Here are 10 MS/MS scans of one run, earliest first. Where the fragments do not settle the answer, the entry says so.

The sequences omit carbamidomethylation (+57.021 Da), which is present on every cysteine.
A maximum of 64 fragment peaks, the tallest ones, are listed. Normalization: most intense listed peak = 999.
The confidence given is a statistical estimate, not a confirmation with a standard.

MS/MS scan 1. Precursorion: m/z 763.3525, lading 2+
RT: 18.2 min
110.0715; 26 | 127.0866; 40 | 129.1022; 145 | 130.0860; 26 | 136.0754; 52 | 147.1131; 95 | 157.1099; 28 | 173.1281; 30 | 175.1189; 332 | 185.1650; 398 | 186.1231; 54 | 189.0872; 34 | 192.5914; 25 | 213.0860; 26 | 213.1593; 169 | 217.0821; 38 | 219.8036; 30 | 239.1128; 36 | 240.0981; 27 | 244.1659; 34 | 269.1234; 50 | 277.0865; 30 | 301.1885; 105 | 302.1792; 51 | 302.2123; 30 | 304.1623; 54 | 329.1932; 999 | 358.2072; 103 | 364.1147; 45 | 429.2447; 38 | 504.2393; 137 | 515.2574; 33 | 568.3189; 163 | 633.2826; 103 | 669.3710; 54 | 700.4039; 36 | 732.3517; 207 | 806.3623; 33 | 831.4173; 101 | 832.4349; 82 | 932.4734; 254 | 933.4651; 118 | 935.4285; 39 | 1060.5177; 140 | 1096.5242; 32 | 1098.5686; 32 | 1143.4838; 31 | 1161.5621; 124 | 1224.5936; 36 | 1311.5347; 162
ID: IVSSSDEQYADPGR at M+2 (35%)
Identified fragments: 329.1932 [y3], 185.1650 [a2], 175.1189 [y1], 213.1593 [b2], 1311.5347 [y12], 136.0754 [immonium Y], 935.4285 [y8], 515.2574 [y5], 157.1099 [y1-H2O], 213.0860 [int(DP)]

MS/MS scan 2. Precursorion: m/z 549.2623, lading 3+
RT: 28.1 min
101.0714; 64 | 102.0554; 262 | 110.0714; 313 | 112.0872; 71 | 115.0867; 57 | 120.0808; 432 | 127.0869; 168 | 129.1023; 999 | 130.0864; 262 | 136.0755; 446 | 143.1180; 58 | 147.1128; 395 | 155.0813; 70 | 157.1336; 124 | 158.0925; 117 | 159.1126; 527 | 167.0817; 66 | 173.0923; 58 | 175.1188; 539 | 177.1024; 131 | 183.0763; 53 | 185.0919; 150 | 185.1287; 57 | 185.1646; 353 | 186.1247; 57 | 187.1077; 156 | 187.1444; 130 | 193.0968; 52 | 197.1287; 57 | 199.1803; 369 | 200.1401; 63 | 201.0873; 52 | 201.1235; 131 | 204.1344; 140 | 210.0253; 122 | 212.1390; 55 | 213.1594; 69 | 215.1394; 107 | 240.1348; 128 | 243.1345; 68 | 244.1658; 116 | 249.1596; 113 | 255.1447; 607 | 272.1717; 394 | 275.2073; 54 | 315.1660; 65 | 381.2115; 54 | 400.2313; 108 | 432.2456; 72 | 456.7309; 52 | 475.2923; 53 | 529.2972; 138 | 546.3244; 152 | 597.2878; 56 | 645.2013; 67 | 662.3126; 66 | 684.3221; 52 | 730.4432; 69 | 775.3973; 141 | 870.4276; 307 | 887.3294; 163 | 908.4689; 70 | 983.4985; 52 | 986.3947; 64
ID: M(+15.99)EAEAIAHLETQER at M+2 (65%)
Identified fragments: 175.1188 [y1], 110.0714 [immonium H], 102.0554 [immonium E], 775.3973 [y6], 158.0925 [y1-NH3], 112.0872 [immonium R-NH3], 662.3126 [y5], 101.0714 [immonium Q], 597.2878 [b6-CH4SO], 983.4985 [y8], 456.7309 [y7++]

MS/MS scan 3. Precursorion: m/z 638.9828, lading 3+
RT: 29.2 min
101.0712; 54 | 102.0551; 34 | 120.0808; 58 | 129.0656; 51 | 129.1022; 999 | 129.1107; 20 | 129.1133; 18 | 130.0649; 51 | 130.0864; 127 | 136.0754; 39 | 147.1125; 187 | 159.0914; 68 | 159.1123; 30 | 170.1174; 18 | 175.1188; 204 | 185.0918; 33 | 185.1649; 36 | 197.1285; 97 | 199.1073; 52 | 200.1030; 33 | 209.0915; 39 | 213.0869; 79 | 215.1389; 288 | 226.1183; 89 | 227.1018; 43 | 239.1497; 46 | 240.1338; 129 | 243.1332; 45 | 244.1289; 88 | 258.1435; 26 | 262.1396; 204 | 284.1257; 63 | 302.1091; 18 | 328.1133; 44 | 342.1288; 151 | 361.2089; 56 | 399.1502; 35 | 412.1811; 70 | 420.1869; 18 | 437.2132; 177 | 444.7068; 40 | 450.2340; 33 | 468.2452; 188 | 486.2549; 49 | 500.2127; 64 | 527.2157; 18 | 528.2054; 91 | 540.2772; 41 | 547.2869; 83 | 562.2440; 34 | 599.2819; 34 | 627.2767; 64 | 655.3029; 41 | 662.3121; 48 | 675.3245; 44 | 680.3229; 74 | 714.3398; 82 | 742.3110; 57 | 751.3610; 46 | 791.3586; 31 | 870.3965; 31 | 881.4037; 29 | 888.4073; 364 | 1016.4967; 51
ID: EIKDPDAQKPEDWVDK at M+2 (99%)
Molecular formula: C84H129N21O30
Calculated monoisotopic mass: 1911.9214 Da
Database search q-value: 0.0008
Identified fragments: 129.1022 [y1-H2O], 888.4073 [y7], 215.1389 [a2], 262.1396 [y2], 468.2452 [b4-H2O], 147.1125 [y1], 342.1288 [int(PED)], 130.0864 [y1-NH3], 528.2054 [int(PEDW)], 244.1289 [y2-H2O], 547.2869 [y4], 714.3398 [y12++], 213.0869 [int(DP)], 680.3229 [b6-H2O], 412.1811 [int(PDAQ)], 159.0914 [immonium W], 627.2767 [int(PEDWV)], 284.1257 [int(PDA)], 361.2089 [y3], 101.0712 [immonium Q], 199.1073 [int(PE-CO)], 1016.4967 [y8], 486.2549 [b4], 662.3121 [y5], 751.3610 [b7-H2O], 243.1332 [b2], 328.1133 [int(DPD)], 227.1018 [int(PE)], 540.2772 [int(PDAQK)], 444.7068 [y7++], 209.0915 [int(PE-H2O)], 399.1502 [int(DPDA)], 102.0551 [a1], 200.1030 [int(AQ)], 185.0918 [int(DP-CO)], 791.3586 [y6], 870.3965 [y7-H2O]

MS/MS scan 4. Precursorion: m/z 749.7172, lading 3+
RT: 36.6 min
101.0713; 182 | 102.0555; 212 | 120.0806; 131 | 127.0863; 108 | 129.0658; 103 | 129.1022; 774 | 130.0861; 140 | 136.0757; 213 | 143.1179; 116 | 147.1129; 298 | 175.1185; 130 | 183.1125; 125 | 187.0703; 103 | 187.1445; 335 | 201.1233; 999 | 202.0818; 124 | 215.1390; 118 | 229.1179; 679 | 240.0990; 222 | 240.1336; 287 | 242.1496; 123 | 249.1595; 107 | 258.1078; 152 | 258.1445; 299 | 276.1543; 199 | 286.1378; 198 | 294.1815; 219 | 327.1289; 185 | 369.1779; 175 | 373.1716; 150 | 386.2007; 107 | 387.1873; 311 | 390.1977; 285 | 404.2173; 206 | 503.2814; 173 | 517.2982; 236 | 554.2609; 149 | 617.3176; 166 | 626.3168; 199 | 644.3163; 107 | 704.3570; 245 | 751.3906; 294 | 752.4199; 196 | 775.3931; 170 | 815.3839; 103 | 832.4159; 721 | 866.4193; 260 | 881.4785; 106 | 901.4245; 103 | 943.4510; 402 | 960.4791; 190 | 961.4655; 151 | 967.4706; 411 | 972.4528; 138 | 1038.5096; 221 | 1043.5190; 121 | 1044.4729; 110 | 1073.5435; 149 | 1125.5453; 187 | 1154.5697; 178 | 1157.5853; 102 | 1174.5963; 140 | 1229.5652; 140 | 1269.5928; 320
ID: EKETGVEQAVTIQGASNLNEK at M+2 (99%)
Molecular formula: C93H157N27O37
Calculated monoisotopic mass: 2244.1234 Da
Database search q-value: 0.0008
Identified fragments: 129.1022 [y1-H2O], 832.4159 [y8], 943.4510 [y9-NH3], 387.1873 [b3], 258.1445 [b2], 147.1129 [y1], 240.1336 [b2-H2O], 390.1977 [y3], 704.3570 [y6], 102.0555 [a1], 276.1543 [y2], 626.3168 [b6-H2O], 286.1378 [int(GVE)], 960.4791 [y9], 101.0713 [immonium Q], 1154.5697 [b11-H2O], 369.1779 [b3-H2O], 503.2814 [y4], 775.3931 [y7], 617.3176 [y5], 373.1716 [y3-NH3], 1073.5435 [y10], 1174.5963 [y11], 130.0861 [y1-NH3], 972.4528 [b9], 644.3163 [b6], 386.2007 [int(ASNL)], 901.4245 [b8], 815.3839 [y8-NH3], 1157.5853 [y11-NH3]

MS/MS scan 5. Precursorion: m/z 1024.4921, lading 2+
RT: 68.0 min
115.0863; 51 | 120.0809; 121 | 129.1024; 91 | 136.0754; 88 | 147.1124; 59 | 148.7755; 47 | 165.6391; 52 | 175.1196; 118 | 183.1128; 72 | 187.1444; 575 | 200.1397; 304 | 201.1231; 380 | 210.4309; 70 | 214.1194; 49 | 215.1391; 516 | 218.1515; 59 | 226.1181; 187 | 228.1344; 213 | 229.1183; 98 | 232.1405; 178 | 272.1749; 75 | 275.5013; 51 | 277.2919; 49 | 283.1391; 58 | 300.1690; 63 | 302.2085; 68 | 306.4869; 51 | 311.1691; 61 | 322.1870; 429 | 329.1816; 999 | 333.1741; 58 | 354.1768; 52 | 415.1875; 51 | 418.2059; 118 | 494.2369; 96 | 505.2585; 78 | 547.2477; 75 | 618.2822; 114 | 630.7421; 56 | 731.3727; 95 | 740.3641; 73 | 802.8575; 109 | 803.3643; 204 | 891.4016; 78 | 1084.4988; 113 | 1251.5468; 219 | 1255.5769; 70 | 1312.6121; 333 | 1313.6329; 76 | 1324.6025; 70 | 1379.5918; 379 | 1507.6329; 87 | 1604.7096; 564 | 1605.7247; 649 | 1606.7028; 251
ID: TINLPQGASCLCLAEGEGR at M+2 (99%)
Molecular formula: C83H140N26O30S2
Calculated monoisotopic mass: 2044.9670 Da
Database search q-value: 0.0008
Identified fragments: 329.1816 [b3], 1605.7247 [y15 13C], 187.1444 [a2], 1604.7096 [y15], 215.1391 [b2], 1379.5918 [y13], 200.1397 [int(IN-CO)], 1251.5468 [y11], 228.1344 [int(IN)], 803.3643 [y15++ 13C], 226.1181 [int(PQ)], 232.1405 [y2], 175.1196 [y1], 418.2059 [y4], 618.2822 [y6], 802.8575 [y15++], 494.2369 [y9-NH3++], 731.3727 [y7], 891.4016 [y8], 547.2477 [y5], 311.1691 [b3-H2O], 283.1391 [int(PQG)], 354.1768 [int(PQGA)]

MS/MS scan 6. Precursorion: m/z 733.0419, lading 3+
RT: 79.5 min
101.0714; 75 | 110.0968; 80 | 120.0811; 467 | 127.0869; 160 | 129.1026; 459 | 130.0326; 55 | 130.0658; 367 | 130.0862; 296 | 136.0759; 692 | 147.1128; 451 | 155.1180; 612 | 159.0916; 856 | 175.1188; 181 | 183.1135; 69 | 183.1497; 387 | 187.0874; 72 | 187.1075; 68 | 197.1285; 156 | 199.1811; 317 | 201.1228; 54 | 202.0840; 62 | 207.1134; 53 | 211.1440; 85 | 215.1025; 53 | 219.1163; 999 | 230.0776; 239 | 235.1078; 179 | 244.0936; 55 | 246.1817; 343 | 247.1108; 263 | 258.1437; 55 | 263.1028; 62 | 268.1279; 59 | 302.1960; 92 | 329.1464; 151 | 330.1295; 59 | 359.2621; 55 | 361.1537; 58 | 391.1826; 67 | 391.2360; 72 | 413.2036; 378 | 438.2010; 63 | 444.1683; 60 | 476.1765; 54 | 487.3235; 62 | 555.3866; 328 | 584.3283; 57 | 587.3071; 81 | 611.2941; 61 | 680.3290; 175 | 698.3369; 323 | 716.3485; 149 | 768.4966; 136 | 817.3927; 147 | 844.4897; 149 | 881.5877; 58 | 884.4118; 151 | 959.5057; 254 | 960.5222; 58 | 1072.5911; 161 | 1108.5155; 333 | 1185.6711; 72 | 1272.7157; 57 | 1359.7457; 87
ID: M(+15.99)VNDVDFSSLLDNKDQIVK at M+1 (90%)
Molecular formula: C94H154N24O34S
Calculated monoisotopic mass: 2195.0780 Da
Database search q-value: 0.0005
Identified fragments: 219.1163 [a2], 120.0811 [immonium F], 129.1026 [y1-H2O], 147.1128 [y1], 246.1817 [y2], 130.0862 [y1-NH3], 247.1108 [b2], 959.5057 [y8], 1072.5911 [y9], 329.1464 [int(VND)], 844.4897 [y7], 1359.7457 [y12], 101.0714 [immonium Q], 1185.6711 [y10], 183.1135 [b2-CH4SO], 487.3235 [y4], 444.1683 [int(NDVD)], 330.1295 [int(DVD)], 361.1537 [b3], 1272.7157 [y11], 359.2621 [y3], 476.1765 [b4]

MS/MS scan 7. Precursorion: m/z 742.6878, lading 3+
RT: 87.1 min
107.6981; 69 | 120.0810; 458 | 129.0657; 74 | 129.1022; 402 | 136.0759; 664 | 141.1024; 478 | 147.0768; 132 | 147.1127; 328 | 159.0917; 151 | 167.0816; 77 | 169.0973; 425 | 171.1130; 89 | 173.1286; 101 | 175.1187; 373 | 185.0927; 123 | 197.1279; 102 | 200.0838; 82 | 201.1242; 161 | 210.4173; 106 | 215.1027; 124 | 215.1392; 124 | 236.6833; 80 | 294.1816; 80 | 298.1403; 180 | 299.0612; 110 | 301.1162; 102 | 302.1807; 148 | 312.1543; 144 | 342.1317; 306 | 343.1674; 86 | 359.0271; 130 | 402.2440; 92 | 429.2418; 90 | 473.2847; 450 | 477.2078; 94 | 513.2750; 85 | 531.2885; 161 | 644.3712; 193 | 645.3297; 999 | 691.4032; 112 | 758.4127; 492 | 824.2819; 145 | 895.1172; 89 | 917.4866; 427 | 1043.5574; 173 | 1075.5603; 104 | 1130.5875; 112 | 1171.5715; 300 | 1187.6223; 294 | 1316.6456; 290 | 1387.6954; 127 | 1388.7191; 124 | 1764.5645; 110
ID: VDITTPEDYM(+15.99)GDILGDINAR at M+2 (90%)
Molecular formula: C94H150N24O36S
Calculated monoisotopic mass: 2223.0365 Da
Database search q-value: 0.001
Identified fragments: 645.3297 [y6], 136.0759 [immonium Y], 758.4127 [y7], 473.2847 [y4], 175.1187 [y1], 342.1317 [int(PED)], 1043.5574 [y10], 215.1027 [b2], 429.2418 [b4], 343.1674 [y3-NH3], 513.2750 [y10-H2O++]

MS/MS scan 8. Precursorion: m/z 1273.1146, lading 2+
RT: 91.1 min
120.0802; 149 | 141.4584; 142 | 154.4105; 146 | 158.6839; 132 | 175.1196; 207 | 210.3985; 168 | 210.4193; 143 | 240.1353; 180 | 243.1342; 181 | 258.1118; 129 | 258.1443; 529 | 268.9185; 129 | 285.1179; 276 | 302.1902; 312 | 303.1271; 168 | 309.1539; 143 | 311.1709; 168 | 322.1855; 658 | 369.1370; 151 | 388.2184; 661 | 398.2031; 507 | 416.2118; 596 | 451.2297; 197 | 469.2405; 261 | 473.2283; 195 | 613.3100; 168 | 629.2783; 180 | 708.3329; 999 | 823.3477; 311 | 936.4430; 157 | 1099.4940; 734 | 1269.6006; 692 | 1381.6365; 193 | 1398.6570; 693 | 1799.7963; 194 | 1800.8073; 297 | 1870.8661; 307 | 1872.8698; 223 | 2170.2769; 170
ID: SASGIASVASTNVEGIYLDQEEFR at M+2 (90%); SASGIASVASTN(+0.98)VEGIYLDQEEFR at M+1 (10%)
A deamidated peptide is hard to tell from a heavier isotope of the unmodified one.
Molecular formula: C109H171N29O41
Calculated monoisotopic mass: 2542.2187 Da
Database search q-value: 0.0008
Identified fragments under the best match: 708.3329 [y5], 1099.4940 [y8], 1398.6570 [y11], 1269.6006 [y10], 388.2184 [a5], 322.1855 [y2], 416.2118 [b5], 258.1443 [int(SGI)], 398.2031 [b5-H2O], 823.3477 [y6], 1870.8661 [y16], 285.1179 [b4-H2O], 469.2405 [b6-H2O], 175.1196 [y1], 451.2297 [y3], 1381.6365 [y11-NH3], 240.1353 [int(SGI-H2O)], 303.1271 [b4], 936.4430 [y7], 120.0802 [immonium F]

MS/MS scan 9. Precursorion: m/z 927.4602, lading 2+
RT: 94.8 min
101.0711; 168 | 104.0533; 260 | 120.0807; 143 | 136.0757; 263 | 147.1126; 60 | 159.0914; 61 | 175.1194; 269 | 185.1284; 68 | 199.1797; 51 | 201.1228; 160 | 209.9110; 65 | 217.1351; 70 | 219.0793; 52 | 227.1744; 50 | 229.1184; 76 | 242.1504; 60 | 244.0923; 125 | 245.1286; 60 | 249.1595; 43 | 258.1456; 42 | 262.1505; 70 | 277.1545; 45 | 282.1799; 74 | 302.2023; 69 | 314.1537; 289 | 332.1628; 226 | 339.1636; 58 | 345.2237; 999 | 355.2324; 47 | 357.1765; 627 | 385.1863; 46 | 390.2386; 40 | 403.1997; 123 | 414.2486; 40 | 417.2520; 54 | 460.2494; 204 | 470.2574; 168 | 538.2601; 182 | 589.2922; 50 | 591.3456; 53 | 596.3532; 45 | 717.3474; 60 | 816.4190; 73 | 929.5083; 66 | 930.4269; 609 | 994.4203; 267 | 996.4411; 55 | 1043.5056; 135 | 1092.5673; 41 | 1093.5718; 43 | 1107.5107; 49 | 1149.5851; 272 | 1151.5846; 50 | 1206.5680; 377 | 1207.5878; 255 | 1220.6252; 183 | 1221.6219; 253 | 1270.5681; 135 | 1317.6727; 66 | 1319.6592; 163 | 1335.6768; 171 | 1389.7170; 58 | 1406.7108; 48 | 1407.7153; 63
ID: LDQLIYIPM(+15.99)PDFESR at M+1 (99%)
Molecular formula: C84H129N19O26S
Calculated monoisotopic mass: 1851.9077 Da
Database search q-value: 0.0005
Identified fragments: 357.1765 [b3], 930.4269 [y8-CH4SO], 1206.5680 [y10-CH4SO], 175.1194 [y1], 994.4203 [y8], 136.0757 [immonium Y], 104.0533 [immonium M], 538.2601 [y4], 101.0711 [immonium Q], 470.2574 [b4], 1319.6592 [y11-CH4SO], 201.1228 [a2], 120.0807 [immonium F], 1043.5056 [y9-CH4SO], 1270.5681 [y10], 229.1184 [b2], 262.1505 [y2], 245.1286 [y2-NH3], 339.1636 [b3-H2O], 1107.5107 [y9], 355.2324 [int(QLI)], 390.2386 [int(LIY)]

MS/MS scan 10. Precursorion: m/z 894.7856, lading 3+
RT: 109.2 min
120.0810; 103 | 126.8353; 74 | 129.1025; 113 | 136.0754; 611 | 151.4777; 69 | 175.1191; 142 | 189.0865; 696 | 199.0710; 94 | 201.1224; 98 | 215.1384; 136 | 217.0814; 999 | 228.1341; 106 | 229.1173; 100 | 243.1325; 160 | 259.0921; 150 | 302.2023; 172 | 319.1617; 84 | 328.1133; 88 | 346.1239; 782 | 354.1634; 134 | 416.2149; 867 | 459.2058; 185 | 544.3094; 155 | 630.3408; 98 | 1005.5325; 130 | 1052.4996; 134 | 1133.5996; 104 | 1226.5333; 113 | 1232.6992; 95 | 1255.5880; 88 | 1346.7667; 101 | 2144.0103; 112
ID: SEELVEELNYELVQSNFLKPGDK at M+2 (90%)
Molecular formula: C119H186N28O42
Calculated monoisotopic mass: 2679.3279 Da
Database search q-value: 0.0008
Identified fragments: 217.0814 [b2], 416.2149 [y4], 346.1239 [b3], 189.0865 [a2], 136.0754 [immonium Y], 459.2058 [b4], 243.1325 [int(EL)], 544.3094 [y5], 259.0921 [int(EE)], 215.1384 [int(EL-CO)], 1005.5325 [y9], 129.1025 [y1-H2O], 228.1341 [int(LN)], 1133.5996 [y10], 120.0810 [immonium F], 229.1173 [int(VE)], 201.1224 [int(VE-CO)], 199.0710 [b2-H2O], 328.1133 [b3-H2O], 319.1617 [y3]

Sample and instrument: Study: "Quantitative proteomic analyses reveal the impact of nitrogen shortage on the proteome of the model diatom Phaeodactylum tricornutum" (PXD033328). Material from Phaeodactylum tricornutum was analysed. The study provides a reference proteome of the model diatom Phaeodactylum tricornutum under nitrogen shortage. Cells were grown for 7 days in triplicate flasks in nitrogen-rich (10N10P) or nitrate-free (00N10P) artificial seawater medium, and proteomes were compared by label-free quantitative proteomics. Digestion protease: trypsin. The mass spectrometer used was Q Exactive HF, with HCD as the fragmentation method.